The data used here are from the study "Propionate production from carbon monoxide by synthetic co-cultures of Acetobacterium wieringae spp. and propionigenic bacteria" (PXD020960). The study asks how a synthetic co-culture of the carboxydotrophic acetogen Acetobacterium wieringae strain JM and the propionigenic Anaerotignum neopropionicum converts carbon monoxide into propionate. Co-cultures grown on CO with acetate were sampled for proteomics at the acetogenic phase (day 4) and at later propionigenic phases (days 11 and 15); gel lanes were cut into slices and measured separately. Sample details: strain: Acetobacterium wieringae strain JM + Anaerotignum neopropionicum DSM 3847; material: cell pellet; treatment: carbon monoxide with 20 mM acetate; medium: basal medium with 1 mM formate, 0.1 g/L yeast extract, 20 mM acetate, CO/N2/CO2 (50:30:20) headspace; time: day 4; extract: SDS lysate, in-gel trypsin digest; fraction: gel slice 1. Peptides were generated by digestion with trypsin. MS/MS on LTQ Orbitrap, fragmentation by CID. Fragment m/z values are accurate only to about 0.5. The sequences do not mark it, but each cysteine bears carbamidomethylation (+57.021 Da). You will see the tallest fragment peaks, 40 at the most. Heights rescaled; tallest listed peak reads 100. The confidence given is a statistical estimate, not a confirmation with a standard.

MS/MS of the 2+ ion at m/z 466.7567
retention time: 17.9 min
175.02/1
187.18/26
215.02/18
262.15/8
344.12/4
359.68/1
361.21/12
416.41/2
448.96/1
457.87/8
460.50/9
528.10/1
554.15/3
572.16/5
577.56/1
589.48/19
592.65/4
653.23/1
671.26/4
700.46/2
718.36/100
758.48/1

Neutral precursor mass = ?
Applying (m/z − 1.00728) × 2 yields 931.499 Da.

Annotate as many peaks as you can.
| m/z | ion |
|---|---|
| 175.02 | y(1) |
| 187.18 | a(2) |
| 215.02 | b(2) |
| 262.15 | y(2) |
| 361.21 | y(3) |
| 416.41 | y(7)^2+ |
| 457.87 | prec-18^2+ |
| 460.50 | y(4) |
| 554.15 | b(5)-18 |
| 589.48 | y(5) |
| 671.26 | b(6) |
| 700.46 | y(6)-18 |
| 718.36 | y(6) |

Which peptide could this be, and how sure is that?
TLEEVVSR
ID confidence: 0.99

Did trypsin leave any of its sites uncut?
Missed sites: 0.

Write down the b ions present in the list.
b2 and b6.

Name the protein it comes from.
Ferrous iron transport protein B (feoB, A0ABY6HAG4, Acetobacterium wieringae), residues 65 to 72 (other genes whose proteins hold it: 1).